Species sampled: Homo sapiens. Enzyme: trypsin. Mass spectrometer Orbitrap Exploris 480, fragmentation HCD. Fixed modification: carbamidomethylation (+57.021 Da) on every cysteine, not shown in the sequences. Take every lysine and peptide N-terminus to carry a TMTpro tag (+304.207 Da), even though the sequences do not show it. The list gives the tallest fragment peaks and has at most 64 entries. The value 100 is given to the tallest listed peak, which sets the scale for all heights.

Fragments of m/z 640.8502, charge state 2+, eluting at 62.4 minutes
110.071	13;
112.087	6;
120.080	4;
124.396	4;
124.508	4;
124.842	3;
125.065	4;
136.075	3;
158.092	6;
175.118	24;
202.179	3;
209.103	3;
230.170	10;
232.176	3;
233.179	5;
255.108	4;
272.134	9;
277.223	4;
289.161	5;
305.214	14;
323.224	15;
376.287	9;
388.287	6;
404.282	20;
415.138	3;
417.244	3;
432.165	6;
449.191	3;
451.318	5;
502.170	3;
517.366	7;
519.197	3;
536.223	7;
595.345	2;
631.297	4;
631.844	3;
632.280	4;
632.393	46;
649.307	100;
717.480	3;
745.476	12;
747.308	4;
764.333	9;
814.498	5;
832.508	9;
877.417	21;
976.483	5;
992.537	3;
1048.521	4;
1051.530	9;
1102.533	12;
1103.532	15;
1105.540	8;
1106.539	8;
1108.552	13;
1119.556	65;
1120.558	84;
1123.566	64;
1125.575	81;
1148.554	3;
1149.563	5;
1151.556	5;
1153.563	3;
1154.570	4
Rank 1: VLDLSCNR
Estimated probability: 0.99
PTMs: only the fixed ones | Cleavages seen: 7 of 7 | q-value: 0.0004 | Protein's organism: Homo sapiens | Neutral mass: 1279.686 Da
Labelled peaks:
112.087  immonium R-17
158.092  y_1-17
175.118  y_1
272.134  y_2-17
289.161  y_2
305.214  cleaved tag
376.287  a_1
404.282  b_1
432.165  y_3-17
449.191  y_3
517.366  b_2
519.197  y_4-17
536.223  y_4
631.297  y_5-18
631.844  p-18^2+
632.280  y_5-17
632.393  b_3
649.307  y_5
717.480  a_4
745.476  b_4
747.308  y_6-17
764.333  y_6
814.498  b_5-18
832.508  b_5
877.417  y_7
992.537  b_6